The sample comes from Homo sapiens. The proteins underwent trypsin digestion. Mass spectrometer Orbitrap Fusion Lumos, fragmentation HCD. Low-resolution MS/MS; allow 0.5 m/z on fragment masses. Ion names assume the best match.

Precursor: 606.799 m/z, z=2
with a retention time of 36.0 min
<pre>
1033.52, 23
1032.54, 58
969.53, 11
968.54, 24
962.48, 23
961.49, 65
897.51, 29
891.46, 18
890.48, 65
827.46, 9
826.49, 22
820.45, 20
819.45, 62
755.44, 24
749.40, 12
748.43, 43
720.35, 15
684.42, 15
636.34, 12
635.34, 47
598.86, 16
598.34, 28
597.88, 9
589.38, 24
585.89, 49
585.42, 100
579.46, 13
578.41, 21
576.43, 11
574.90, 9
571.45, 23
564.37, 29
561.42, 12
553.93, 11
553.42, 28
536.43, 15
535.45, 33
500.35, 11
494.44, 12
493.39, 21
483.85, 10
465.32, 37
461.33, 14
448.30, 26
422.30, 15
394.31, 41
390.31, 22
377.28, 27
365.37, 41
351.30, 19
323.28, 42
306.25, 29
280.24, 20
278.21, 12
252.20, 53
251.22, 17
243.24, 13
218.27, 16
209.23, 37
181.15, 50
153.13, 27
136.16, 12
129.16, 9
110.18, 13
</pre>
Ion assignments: y4 = 493.39, y5 = 564.37, y6 = 635.34, y7 = 748.43, y8 = 819.45, y9 = 890.48, y10 = 961.49, y11 = 1032.54, b1 = 181.15, b2 = 252.20, b3 = 323.28, b4 = 394.31, b5 = 465.32, b6 = 578.41, b8 = 720.35, a1 = 153.13, precursor-18^2 = 597.88, immonium H = 110.18, y6+i = 636.34, y7+i = 749.40, y8+i = 820.45, y9+i = 891.46, y10+i = 962.48, y11+i = 1033.52
What it could be:
* [Carbamyl]-HAAAALAAM[Oxidation]NGR, probability 0.90
Molecular formula: C48H81N19O16S; Monoisotopic mass: 1211.5829 Da; Explained intensity: 48%; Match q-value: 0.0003; Protein match: Cytotoxic granule associated RNA binding protein TIA1 (TIA1, P31483); Organism: Homo sapiens; Neutral mass: 1211.583 Da